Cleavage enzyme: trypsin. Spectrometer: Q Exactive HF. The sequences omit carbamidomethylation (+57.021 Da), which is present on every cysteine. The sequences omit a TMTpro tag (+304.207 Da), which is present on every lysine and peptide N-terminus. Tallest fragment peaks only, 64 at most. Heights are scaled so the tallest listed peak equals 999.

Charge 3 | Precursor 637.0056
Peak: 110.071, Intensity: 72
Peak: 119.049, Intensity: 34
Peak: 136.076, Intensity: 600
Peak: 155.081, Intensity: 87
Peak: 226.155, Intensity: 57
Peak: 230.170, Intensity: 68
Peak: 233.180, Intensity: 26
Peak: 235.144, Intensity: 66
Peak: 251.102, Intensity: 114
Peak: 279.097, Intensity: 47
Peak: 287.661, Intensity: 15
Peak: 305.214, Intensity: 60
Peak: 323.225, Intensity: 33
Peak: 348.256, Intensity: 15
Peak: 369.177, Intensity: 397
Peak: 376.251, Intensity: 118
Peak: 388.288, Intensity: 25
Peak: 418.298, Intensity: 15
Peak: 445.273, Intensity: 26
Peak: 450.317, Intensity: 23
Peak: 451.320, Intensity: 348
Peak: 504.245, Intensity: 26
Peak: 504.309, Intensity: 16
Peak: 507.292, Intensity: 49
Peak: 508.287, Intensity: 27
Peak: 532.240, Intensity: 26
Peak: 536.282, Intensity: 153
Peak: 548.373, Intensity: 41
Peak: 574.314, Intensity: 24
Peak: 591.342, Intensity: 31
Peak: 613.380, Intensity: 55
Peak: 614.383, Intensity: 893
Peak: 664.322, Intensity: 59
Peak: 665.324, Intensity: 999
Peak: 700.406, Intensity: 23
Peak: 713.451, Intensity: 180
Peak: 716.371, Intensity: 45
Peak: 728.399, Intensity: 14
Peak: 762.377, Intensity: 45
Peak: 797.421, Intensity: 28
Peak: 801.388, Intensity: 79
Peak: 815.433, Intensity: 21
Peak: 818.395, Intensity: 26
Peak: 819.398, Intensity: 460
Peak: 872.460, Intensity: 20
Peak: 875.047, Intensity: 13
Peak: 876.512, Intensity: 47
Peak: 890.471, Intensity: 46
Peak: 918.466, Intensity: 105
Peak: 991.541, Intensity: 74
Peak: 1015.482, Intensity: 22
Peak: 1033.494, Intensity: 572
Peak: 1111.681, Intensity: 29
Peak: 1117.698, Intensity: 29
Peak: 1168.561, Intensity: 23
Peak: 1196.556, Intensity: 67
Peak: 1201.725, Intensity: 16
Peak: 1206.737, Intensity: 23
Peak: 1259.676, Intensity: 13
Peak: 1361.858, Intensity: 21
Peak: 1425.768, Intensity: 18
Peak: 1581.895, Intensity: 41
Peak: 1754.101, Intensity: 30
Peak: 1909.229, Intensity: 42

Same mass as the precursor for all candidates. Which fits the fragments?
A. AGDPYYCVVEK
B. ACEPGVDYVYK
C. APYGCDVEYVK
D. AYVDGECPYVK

The peptide is ACEPGVDYVYK (B). Matches (b and y ions) = 2 for A, 14 for B, 4 for C and 4 for D.

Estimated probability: 0.99
Interpreted peaks:
665.324 → b_3
614.383 → y_2
136.076 → Imm-Y
1033.494 → b_7
819.398 → b_5
369.177 → internal-PGVD
451.320 → y_1
713.451 → y_3
536.282 → b_2
376.251 → b_1
251.102 → internal-DY-CO
918.466 → b_6
155.081 → internal-PG
801.388 → b_5-H2O
991.541 → y_5
1196.556 → b_8
305.214 → intact tag
876.512 → y_4
279.097 → internal-DY
890.471 → a_6
762.377 → b_4
508.287 → a_2
532.240 → internal-PGVDY
574.314 → y_7 2+
1168.561 → a_8
1015.482 → b_7-H2O
348.256 → a_1